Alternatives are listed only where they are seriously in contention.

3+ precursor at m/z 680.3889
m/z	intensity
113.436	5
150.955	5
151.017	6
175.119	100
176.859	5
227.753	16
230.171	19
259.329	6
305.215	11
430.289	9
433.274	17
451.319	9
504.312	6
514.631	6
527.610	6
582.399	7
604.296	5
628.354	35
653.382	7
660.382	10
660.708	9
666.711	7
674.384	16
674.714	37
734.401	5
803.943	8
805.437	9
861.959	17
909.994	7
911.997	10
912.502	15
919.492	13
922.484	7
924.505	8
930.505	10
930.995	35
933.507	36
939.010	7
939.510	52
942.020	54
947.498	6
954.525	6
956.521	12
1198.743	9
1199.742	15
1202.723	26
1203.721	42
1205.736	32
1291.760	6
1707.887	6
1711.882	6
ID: [TMTpro]-QATENAK[TMTpro]EEVRR - confident, 99%
Chemical formula: C73[13C]14H149N23[15N]4O28 | Mass error: +1.6 ppm | Explained intensity: 29% | Bond coverage: 5 of 11 | From protein: Elongation factor 1-gamma (EEF1G, P26641) | Residues: 126-137 | Species: Homo sapiens | Order taken from the database: T3-E4, N5-E9, V10-R11
Fragment ions: 175.119 = y1 | 305.215 = intact tag | 430.289 = y3 | 433.274 = b1 | 504.312 = b2 | 653.382 = y8++ | 674.384 = precursor-H2O+++ | 674.714 = precursor-NH3+++ | 734.401 = b4 | 803.943 = y11++ | 805.437 = b9++ | 924.505 = b11-NH3++

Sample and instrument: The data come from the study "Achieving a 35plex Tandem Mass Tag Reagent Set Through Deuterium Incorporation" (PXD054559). Species sampled: Homo sapiens. Sample details: material: cells. Cleavage enzyme: trypsin. Precursors were fragmented using HCD.